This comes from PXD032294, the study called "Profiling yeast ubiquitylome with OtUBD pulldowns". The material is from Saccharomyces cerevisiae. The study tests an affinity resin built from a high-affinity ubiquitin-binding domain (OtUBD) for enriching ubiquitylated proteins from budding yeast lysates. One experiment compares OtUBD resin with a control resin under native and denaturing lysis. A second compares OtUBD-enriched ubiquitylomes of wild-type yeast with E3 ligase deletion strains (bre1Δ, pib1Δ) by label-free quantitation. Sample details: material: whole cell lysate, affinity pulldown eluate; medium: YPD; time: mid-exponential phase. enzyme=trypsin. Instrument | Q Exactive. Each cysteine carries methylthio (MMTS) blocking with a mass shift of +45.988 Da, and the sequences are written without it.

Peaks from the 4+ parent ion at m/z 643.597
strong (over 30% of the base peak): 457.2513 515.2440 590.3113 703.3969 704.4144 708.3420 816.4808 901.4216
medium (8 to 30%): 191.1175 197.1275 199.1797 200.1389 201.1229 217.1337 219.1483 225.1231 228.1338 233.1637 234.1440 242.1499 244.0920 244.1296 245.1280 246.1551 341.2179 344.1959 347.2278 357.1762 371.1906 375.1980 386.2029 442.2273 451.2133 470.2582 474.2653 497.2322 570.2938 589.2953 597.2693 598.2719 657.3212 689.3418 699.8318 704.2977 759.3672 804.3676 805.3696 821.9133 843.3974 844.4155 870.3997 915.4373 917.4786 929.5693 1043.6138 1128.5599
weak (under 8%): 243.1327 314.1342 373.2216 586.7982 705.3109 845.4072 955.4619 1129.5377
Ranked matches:
1. KDAAEPFKIGDENINLLINELSK, 99%
Share of listed intensity explained: 44%
Bonds covered: 13 of 22
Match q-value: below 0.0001
Taxon: Saccharomyces cerevisiae
Order not shown by the fragments: K1-D2, P6-F7, K8-D11, E12-N13, N19-E20, S22-K23
What each peak is: 234.14 (y2), 347.23 (y3), 590.31 (y5), 703.40 (y6), 816.48 (y7), 929.57 (y8), 1043.61 (y9), 244.13 (b2), 386.20 (b4), 515.24 (b5), 759.37 (b7), 586.80 (b11(2+)), 708.34 (b13(2+)), 821.91 (b15(2+)), 497.23 (b5-H2O), 699.83 (b13-NH3(2+)), 341.22 (internal INL), 357.18 (internal ENI), 373.22 (internal PFK), 470.26 (internal LINE)